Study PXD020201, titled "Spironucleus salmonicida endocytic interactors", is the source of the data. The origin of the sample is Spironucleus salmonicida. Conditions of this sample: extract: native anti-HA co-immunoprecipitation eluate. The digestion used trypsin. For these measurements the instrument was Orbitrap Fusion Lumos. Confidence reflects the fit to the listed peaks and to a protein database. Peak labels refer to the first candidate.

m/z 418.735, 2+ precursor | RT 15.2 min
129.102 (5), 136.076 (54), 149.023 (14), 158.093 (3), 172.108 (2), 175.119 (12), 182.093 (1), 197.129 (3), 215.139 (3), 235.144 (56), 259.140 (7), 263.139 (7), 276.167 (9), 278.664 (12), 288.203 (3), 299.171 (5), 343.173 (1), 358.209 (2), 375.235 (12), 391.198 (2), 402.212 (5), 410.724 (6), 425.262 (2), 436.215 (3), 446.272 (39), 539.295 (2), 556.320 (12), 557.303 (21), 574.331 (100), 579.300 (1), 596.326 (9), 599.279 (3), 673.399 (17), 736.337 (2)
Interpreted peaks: 175.119 y_1 | 276.167 y_2 | 375.235 y_3 | 446.272 y_4 | 574.331 y_5 | 673.399 y_6 | 263.139 b_2 | 391.198 b_3 | 158.093 y_1-NH3 | 259.140 y_2-NH3 | 358.209 y_3-NH3 | 556.320 y_5-H2O | 557.303 y_5-NH3 | 278.664 y_5-H2O^2 | 235.144 a_2 | 299.171 internal VQA | 136.076 immonium Y
First choice: YVQAVTR, very strong, 99%
Molecular formula: C37H61N11O11
Theoretical neutral mass: 835.4552 Da
Matched intensity: 85%
Backbone bonds with an ion: 6 of 6
From protein: Dynein heavy chain (SS50377_15593, V6LJN2)
Location: 1490-1496
Species: Spironucleus salmonicida
Stretches of unproven order: none